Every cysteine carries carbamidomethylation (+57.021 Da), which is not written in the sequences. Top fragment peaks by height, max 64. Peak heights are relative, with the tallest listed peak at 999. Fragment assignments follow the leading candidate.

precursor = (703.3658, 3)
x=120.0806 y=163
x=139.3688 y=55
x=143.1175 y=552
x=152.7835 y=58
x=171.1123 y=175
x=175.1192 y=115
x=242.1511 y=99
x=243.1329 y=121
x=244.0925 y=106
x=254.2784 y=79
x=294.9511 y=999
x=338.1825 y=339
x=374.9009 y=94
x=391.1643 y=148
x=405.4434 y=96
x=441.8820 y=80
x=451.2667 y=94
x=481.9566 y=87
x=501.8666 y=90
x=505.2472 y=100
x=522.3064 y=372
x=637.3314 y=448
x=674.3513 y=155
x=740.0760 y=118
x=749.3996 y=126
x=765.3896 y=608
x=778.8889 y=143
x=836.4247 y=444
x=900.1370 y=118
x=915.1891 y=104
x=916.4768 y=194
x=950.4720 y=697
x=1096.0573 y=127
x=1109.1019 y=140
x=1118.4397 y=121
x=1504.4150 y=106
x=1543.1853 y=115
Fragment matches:
immonium F: 120.0806
a2: 143.1175
b2: 171.1123
y1: 175.1192
int(QI): 242.1511
int(IE): 243.1329
int(DQ): 244.0925
y2: 338.1825
int(FDQ): 391.1643
y3: 451.2667
y4: 522.3064
y5: 637.3314
b6: 674.3513
y6: 765.3896
y7: 836.4247
b8: 916.4768
y8: 950.4720
Rank 1: AVFDQIIELQNAQDAIYR at M+1
Estimated confidence: good, 90%
Close rivals: none
Modifications: none; Explained intensity: 62%; Backbone bonds with an ion: 11 of 17; Source protein: Gamma-tubulin complex component 3 (TUBGCP3, Q96CW5); Taxon: Homo sapiens

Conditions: The biological material was derived from Homo sapiens. Proteins were cut into peptides with trypsin. Which fragmentation method? HCD.